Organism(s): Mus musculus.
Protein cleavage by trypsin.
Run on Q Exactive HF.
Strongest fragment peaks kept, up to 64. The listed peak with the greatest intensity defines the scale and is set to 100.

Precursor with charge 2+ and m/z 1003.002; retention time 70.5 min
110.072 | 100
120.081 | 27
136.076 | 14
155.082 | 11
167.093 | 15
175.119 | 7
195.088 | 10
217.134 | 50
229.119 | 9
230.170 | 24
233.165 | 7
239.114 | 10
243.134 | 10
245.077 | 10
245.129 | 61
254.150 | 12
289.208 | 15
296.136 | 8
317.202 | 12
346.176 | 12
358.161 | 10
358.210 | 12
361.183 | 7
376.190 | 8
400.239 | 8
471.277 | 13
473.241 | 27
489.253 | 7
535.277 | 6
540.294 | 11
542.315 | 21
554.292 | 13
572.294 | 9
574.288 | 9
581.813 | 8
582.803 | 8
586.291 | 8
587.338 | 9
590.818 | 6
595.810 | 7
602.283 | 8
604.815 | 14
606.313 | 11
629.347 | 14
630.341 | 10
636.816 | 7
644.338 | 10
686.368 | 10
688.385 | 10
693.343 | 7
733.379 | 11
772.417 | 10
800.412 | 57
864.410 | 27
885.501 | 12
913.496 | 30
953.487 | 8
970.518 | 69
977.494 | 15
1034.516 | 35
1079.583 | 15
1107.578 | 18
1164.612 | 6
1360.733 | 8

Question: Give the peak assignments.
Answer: 489.253 -> y4 | 733.379 -> y6 +PF | 317.202 -> b1 +(tmt)-S | 535.277 -> b3 +M(ox)A | 606.313 -> b4 +A | 693.343 -> b5 +S | 864.410 -> b7 +GN | 977.494 -> b8 +L | 1034.516 -> b9 +G | 586.291 -> b10++ +H | 636.816 -> b11++ +T | 243.134 -> y2-H2O | 358.161 -> y3-H2O | 400.239 -> b2-CH4SO | 471.277 -> b3-CH4SO | 542.315 -> b4-CH4SO | 629.347 -> b5-CH4SO | 686.368 -> b6-CH4SO | 800.412 -> b7-CH4SO | 913.496 -> b8-CH4SO | 970.518 -> b9-CH4SO | 1107.578 -> b10-CH4SO | 289.208 -> a1 | 296.136 -> internal-GHT | 346.176 -> internal-TPF | 376.190 -> internal-FLD | 473.241 -> internal-PFLD | 602.283 -> internal-PFLDE | 110.072 -> imm H | 120.081 -> imm F | 230.170 -> whole tag

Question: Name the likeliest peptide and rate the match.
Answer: (tmt)-SM(ox)AASGNLGHTPFLDEL, probability 99%

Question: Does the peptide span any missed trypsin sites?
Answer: Missed cleavages: none.

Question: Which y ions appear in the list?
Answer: y4 and y6.